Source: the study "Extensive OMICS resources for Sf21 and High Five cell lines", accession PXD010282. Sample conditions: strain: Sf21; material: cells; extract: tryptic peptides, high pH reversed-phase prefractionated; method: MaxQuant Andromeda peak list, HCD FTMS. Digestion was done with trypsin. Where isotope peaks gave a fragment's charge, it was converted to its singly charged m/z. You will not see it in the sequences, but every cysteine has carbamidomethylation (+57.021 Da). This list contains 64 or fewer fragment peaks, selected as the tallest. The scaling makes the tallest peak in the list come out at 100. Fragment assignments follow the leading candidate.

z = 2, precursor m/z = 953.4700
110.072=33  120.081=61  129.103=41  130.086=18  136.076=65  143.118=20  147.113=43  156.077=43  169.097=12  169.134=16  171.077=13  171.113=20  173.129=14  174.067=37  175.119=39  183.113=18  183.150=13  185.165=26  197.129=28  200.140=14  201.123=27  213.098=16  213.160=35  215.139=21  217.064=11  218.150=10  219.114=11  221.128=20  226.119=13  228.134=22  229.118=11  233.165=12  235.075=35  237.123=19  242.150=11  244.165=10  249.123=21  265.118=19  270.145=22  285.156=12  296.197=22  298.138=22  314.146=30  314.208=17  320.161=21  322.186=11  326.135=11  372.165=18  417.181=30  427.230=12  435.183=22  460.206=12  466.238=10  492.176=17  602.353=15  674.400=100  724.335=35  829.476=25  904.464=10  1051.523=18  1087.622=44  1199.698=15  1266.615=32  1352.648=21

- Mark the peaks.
  175.119 y1 | 322.186 y2 | 674.400 y6 | 1051.523 y9 | 1266.615 y11 | 213.160 b2 | 314.208 b3 | 296.197 b3-H2O | 185.165 a2 | 120.081 imm(F) | 136.076 imm(Y)

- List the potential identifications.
  VLTYYSQFDDPIAAFR
Est. probability: 99%

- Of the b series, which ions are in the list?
  b2 and b3.